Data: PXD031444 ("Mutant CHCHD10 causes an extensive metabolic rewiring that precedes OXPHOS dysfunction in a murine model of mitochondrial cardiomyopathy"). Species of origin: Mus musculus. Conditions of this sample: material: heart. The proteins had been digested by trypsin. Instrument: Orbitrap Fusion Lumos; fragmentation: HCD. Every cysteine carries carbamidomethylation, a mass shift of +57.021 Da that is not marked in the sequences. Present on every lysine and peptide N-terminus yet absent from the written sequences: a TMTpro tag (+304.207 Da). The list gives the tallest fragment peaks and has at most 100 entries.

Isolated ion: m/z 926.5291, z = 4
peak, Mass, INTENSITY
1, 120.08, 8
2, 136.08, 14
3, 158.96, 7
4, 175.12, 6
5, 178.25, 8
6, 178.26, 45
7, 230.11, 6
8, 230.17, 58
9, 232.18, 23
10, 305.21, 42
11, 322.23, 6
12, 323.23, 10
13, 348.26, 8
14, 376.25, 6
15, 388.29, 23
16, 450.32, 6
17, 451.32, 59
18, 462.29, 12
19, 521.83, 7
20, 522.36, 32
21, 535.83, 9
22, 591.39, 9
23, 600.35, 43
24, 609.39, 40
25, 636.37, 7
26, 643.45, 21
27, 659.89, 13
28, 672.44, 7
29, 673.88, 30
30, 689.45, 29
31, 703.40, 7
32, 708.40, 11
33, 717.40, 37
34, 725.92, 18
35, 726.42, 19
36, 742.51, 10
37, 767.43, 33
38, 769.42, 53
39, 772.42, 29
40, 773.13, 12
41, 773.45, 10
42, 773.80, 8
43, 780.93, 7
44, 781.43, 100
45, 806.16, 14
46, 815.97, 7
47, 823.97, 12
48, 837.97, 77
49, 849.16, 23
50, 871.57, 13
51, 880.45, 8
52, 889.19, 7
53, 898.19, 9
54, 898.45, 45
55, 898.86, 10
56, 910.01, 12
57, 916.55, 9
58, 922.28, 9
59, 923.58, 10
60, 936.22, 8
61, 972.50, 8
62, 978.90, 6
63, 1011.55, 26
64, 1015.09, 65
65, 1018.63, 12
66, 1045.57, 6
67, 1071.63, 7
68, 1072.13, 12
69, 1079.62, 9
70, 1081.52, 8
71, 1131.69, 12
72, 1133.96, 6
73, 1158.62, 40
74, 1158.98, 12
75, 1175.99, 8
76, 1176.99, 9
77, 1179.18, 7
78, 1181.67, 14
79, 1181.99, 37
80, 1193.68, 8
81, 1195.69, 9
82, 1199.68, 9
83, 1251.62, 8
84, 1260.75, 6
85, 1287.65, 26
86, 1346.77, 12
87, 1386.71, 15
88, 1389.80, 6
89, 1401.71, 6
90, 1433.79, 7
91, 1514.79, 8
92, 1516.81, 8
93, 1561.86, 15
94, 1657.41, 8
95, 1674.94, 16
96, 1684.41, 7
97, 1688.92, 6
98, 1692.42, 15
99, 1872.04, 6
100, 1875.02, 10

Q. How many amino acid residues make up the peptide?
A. It contains 21 residues.

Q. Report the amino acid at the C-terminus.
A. K, lysine.

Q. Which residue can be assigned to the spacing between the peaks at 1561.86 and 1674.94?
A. The spacing of 113.08 matches leucine or isoleucine (L/I), whose residue mass is 113.08.

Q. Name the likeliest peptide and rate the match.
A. GKEFEFSQLPLKVEFLECSAK
Match probability: 0.99
Also possible: nothing close

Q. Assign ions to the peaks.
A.
120.08 immonium F
305.21 intact tag
451.32 y1
462.29 b3^2
522.36 y2
535.83 b4^2
591.39 y3-H2O
600.35 b5^2
609.39 y3
643.45 PLK internal
673.88 b6^2
708.40 b7-H2O^2
717.40 b7^2
742.51 PLKV internal
769.42 y4
772.42 b8-H2O^2
773.13 b12^3
781.43 b8^2
806.16 b13^3
837.97 b9^2
849.16 b14^3
880.45 y5-H2O
898.19 b15^3
898.45 y5
910.01 y10^2
922.28 parent-NH3^4
923.58 b3
978.90 b17^3
1011.55 y6
1015.09 y12^2
1018.63 PLKVEF internal
1071.63 y13^2
1072.13 y13^2 M+1
1158.62 y7
1179.18 y15^2
1181.67 b5-H2O
1199.68 b5
1287.65 y8
1346.77 b6
1386.71 y9
1433.79 b7
1561.86 b8
1674.94 b9

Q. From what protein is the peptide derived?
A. Signal recognition particle receptor subunit beta (Srprb, P47758), residues 227 to 247.

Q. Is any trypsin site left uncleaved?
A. n = 2; after K2 and K12.